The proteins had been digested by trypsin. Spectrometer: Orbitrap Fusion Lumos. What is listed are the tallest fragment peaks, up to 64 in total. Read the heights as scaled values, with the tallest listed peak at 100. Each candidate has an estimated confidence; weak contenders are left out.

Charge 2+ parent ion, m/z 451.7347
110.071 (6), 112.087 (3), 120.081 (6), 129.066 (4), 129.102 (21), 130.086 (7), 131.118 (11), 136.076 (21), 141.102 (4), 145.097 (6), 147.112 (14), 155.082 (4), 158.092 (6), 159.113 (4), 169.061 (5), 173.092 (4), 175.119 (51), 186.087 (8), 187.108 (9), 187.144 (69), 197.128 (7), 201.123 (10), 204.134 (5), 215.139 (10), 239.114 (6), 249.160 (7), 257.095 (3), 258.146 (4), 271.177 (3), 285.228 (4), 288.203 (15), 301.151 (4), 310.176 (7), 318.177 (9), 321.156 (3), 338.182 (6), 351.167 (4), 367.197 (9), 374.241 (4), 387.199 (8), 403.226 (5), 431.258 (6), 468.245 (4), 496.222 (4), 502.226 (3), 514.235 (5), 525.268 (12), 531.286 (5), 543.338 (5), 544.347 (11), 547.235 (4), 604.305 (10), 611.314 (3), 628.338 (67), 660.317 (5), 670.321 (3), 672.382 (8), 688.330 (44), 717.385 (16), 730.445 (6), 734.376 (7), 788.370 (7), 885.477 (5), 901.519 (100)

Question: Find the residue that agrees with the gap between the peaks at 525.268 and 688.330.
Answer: Taking the difference yields 163.062, in agreement with tyrosine (Y), residue mass 163.063.

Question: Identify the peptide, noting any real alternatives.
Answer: TIYGTGYK
Confidence: very high

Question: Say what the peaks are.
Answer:
- 129.10: y1-H2O
- 130.09: y1-NH3
- 136.08: Imm-Y
- 147.11: y1
- 187.14: a2
- 197.13: b2-H2O
- 215.14: b2
- 310.18: y2
- 367.20: y3
- 468.25: y4
- 525.27: y5
- 670.32: y6-H2O
- 688.33: y6

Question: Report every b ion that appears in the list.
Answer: b2.

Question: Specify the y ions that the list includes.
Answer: y1, y2, y3, y4, y5 and y6.

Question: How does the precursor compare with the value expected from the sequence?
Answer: Taking 451.7345 as the calculated m/z, the error equals +0.3 ppm.